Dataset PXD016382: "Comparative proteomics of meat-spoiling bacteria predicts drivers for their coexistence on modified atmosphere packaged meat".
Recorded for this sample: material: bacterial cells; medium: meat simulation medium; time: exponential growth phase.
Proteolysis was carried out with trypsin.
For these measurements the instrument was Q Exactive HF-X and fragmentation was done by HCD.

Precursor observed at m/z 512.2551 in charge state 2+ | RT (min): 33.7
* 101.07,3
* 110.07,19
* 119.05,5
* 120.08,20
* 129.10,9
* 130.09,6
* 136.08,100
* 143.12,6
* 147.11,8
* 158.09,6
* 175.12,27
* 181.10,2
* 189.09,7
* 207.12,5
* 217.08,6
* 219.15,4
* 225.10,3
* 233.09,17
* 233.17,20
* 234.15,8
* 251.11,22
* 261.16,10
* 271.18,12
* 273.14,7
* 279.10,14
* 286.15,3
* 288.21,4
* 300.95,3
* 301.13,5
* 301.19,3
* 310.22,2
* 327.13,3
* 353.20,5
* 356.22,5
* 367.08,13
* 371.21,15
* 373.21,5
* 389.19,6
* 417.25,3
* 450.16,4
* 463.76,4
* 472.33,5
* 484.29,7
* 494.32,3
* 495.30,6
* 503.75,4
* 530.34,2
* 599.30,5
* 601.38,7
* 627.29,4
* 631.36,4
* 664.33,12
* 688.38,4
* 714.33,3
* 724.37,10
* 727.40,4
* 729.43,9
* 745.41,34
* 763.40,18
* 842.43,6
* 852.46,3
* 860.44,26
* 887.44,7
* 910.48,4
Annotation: 110.07 (immonium H), 120.08 (immonium F), 129.10 (y1-H2O), 130.09 (y1-NH3), 136.08 (immonium Y), 147.11 (y1), 225.10 (internal HS), 233.17 (internal FL-CO), 234.15 (y2), 251.11 (a2), 261.16 (internal FL), 279.10 (b2), 353.20 (y3-H2O), 371.21 (y3), 373.21 (y7++), 503.75 (parent-NH3++), 631.36 (y5), 688.38 (y6), 727.40 (y7-H2O), 745.41 (y7), 842.43 (y8-H2O), 860.44 (y8)
Likeliest peptide: YDGGFLHSK
Confidence: very strong
Mods: none; Molecular formula: C47H66N12O14; Theoretical neutral mass: 1022.4821 Da; Bond coverage: 7 of 8; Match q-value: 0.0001; Neutral mass: 1022.496 Da; Stretches of unproven order: F5-L6